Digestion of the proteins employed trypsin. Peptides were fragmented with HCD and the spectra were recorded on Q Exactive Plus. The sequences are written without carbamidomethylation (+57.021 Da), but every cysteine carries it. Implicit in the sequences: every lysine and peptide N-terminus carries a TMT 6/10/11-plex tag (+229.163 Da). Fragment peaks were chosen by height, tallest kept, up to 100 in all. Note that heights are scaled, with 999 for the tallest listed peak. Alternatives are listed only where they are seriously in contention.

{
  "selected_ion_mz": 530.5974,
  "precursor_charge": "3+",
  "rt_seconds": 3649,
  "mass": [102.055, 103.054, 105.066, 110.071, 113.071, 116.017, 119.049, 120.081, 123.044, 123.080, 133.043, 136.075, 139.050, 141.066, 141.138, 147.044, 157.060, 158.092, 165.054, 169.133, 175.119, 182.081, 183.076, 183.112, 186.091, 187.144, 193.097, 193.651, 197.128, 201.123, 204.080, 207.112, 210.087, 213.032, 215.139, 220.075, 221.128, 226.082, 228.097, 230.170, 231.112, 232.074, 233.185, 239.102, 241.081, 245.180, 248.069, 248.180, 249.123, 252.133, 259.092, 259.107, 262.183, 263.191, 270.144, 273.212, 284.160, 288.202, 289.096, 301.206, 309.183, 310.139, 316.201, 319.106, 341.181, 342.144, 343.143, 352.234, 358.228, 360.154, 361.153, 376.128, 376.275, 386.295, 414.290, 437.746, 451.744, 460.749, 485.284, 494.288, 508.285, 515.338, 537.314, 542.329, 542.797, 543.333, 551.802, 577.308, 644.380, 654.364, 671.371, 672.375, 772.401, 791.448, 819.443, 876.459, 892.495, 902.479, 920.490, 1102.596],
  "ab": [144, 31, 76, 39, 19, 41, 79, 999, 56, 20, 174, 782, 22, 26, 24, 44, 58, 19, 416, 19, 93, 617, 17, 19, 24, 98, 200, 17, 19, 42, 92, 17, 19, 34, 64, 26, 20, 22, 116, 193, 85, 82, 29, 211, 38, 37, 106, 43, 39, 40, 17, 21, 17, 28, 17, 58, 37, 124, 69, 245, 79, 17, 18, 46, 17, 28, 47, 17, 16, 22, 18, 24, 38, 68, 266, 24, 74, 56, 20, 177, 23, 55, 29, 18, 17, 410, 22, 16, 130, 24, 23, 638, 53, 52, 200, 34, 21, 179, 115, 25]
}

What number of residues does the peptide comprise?
12 amino acid residues.

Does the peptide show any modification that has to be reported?
No modifications to list.

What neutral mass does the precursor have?
M = (m/z − 1.00728) × 3 = 1588.770 Da.

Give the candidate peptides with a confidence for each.
  AIEEFTLSCAGY	0.90

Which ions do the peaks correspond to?
immonium E = 102.06, immonium F = 120.08, immonium C(cam) = 133.04, immonium Y = 136.08, y1 = 182.08, LS-H2O internal = 183.11, TL-CO internal = 187.14, TL-H2O internal = 197.13, LS internal = 201.12, CA-CO internal = 204.08, TL internal = 215.14, SC-CO internal = 220.08, FT-CO internal = 221.13, cleaved tag = 230.17, FT-H2O internal = 231.11, CA internal = 232.07, y2 = 239.10, EE-H2O internal = 241.08, SC internal = 248.07, FT internal = 249.12, EE internal = 259.09, a1 = 273.21, CAG internal = 289.10, b1 = 301.21, y3 = 310.14, SCA internal = 319.11, LSC-H2O internal = 343.14, LSC internal = 361.15, SCAG internal = 376.13, a2 = 386.30, b2 = 414.29, a3 = 515.34, b3 = 543.33, a4 = 644.38, b4-H2O = 654.36, b4 = 672.38, a5 = 791.45, b5 = 819.44, a6 = 892.50, b6-H2O = 902.48, b6 = 920.49, b8-H2O = 1102.60

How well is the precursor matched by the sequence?
The calculated m/z equals 530.5955; accordingly, the error equals +3.6 ppm.